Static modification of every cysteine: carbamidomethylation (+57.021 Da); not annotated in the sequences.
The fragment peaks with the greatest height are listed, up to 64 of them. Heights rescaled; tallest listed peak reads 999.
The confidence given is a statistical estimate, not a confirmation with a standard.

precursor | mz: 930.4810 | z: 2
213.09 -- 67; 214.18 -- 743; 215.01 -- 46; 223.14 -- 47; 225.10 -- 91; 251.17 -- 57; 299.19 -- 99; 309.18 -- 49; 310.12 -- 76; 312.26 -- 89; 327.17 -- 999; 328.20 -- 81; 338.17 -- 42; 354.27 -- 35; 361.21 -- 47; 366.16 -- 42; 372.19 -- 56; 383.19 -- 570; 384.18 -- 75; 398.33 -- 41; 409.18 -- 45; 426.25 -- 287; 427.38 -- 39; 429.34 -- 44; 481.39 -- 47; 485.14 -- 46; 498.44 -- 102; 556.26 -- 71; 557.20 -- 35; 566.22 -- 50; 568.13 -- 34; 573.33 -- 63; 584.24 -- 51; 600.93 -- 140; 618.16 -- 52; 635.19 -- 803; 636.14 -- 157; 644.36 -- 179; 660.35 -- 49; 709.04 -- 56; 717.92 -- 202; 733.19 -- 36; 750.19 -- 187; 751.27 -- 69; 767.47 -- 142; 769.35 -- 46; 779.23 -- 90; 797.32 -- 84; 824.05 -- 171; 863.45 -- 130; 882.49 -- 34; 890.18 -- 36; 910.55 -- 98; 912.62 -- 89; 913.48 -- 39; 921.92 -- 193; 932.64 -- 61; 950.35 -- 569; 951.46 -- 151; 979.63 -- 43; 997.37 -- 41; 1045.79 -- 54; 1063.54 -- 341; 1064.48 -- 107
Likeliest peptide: NVLVFSHLSIDHDAHR, 99%
Chemical formula: C82H126N26O24 | Monoisotopic mass: 1858.9438 Da | Cleavages seen: 12 of 15 | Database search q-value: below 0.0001 | Protein match: Transcriptional regulatory protein ResD (resD, P35163) | Precursor neutral mass: 1858.947 Da
What each peak is:
214.18: b2
299.19: a3
309.18: b3-18
310.12: b3-17
312.26: y2
327.17: b3
366.16: y3-17
383.19: y3
384.18: y3+i
398.33: a4
409.18: b4-17
426.25: b4
427.38: b4+i
556.26: b5-17
557.20: b5-17+i
573.33: b5
600.93: y10^2
635.19: y5
636.14: y5+i
644.36: y11^2
660.35: b6
717.92: y12^2
750.19: y6
751.27: y6+i
767.47: y13^2
769.35: a7
797.32: b7
824.05: y14^2
863.45: y7
882.49: a8
910.55: b8
950.35: y8
951.46: y8+i
979.63: b9-18
1063.54: y9
1064.48: y9+i

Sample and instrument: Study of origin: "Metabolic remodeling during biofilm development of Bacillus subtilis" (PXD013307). Sampled organism(s): Bacillus subtilis subsp. subtilis NCIB 3610 = ATCC 6051 = DSM 10. Time-resolved study of metabolic remodeling during pellicle biofilm development in Bacillus subtilis, combining metabolomics, transcriptomics and proteomics. Biofilm cells were sampled at time points from 8 to 32 hours of growth; these runs are proteomic analyses of late biofilm time points. Sample details: strain: NCIB 3610; material: pellicle biofilm cells; time: 32 h. The protease here was trypsin. Frag. method: HCD. The fragment scans are low resolution (about ±0.5 m/z).